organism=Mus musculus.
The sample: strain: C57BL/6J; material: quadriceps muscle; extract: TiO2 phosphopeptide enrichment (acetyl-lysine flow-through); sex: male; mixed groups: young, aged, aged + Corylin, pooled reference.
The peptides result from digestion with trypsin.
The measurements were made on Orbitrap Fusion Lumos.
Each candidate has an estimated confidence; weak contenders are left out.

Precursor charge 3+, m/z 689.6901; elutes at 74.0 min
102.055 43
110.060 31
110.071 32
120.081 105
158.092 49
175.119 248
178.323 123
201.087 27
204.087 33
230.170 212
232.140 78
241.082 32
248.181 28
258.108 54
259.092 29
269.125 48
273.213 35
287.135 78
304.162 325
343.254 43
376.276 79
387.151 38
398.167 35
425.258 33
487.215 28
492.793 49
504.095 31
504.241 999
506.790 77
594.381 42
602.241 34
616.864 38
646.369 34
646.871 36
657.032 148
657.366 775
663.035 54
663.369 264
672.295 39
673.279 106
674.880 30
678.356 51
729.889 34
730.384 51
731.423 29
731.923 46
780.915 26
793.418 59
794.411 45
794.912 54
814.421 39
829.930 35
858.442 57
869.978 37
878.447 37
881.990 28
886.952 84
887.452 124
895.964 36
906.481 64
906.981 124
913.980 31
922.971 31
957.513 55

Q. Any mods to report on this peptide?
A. Yes. Modification(s): a TMT 6/10/11-plex tag on the N-terminus, methylthio (MMTS) blocking on C2, a TMT 6/10/11-plex tag on K3 and phosphorylation on T7.

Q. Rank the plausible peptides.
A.
* [TMT6plex]-IC[Methylthio]K[TMT6plex]YPVT[Phospho]GLFEGR 99%

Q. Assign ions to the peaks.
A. Imm-E = 102.06; Imm-F = 120.08; y1-NH3 = 158.09; y1 = 175.12; intact tag = 230.17; y2 = 232.14; b1 = 343.25; b3++ = 425.26; b4++ = 506.79; b7-H3PO4++ = 646.37; b7-H3PO4++ 13C = 646.87; p-H3PO4+++ = 657.03; b8-H3PO4++ = 674.88; y6 = 678.36; b9-H3PO4++ = 731.42; b9-H3PO4++ 13C = 731.92; y9-H3PO4 = 957.51

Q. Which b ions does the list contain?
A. b1, b3 and b4.

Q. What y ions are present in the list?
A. y1, y2 and y6.

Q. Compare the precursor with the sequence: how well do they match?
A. The error is -0.7 ppm, given a calculated m/z of 689.6906.